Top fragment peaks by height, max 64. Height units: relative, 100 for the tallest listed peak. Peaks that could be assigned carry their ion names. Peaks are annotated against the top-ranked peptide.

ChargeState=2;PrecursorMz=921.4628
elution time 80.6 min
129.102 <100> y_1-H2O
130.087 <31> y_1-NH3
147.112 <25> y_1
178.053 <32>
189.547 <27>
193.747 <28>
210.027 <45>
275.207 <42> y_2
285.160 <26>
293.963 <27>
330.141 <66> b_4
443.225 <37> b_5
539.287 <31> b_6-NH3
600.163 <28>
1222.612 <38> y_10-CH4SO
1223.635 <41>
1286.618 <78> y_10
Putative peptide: NSAGLLPSHM[Oxidation]WEIDKK
Certainty: 90%
Chemical formula: C81H128N22O25S
Calculated mass: 1840.9142 Da
Explained intensity: 64%
Bond coverage: 5 of 15
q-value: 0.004
From protein: Uncharacterized protein (LtaPh_2719700, A0A640KKQ5)
Protein positions: 1208-1223
Protein's organism: Leishmania tarentolae
Neutral mass: 1840.911 Da

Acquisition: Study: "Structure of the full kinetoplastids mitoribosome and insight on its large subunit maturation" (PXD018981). The study's record names Leishmania tarentolae and Trypanosoma cruzi cruzi. Cleavage enzyme: trypsin. The peptide ions were fragmented by HCD; the mass spectrometer was Q Exactive.